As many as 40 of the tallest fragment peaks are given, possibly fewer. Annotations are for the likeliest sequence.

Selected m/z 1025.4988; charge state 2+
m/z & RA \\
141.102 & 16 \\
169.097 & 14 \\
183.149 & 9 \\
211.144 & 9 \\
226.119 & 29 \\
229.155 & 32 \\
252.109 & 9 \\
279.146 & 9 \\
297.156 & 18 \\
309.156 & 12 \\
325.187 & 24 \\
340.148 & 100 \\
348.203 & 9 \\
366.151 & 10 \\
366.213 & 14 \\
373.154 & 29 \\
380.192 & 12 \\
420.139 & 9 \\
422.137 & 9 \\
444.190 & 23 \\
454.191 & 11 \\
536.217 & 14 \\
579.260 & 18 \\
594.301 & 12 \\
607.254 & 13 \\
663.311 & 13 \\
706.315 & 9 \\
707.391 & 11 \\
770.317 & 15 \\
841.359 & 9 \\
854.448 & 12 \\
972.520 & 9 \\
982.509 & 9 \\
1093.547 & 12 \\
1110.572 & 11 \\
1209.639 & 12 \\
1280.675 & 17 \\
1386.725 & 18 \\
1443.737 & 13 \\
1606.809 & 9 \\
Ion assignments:
229.16 → y_2
366.21 → y_3
594.30 → y_5
707.39 → y_6
854.45 → y_7
982.51 → y_8
1110.57 → y_9
1209.64 → y_10
1280.68 → y_11
1443.74 → y_12
1606.81 → y_13
169.10 → b_2
297.16 → b_3
444.19 → b_4
607.25 → b_5
770.32 → b_6
841.36 → b_7
211.14 → y_2-H2O
348.20 → y_3-H2O
1093.55 → y_9-NH3
279.15 → b_3-H2O
380.19 → b_4-CH4SO
706.32 → b_6-CH4SO
141.10 → a_2
579.26 → a_5
226.12 → internal PQ
252.11 → internal NH
366.15 → internal NNH
373.15 → internal PQM[Oxidation]
536.22 → internal PQM[Oxidation]Y
Call: APQM[Oxidation]YYAVQQFLNNHPL (0.99)
Mods: oxidation on M4; Monoisotopic mass: 2048.9778 Da; Intensity explained: 67%; Bond coverage: 13 of 16; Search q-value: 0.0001; Source protein: Serine carboxypeptidase ctsa-1.1 (ctsa-1.1, P52717); Location: 453-469; Species: Caenorhabditis elegans; Stretches of unproven order: A1-P2, P16-L17

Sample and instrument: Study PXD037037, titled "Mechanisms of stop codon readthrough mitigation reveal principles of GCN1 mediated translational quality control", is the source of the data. The study's record names Caenorhabditis elegans and Homo sapiens. Protease used: trypsin. Fragment spectra were generated by HCD and measured on Q Exactive HF.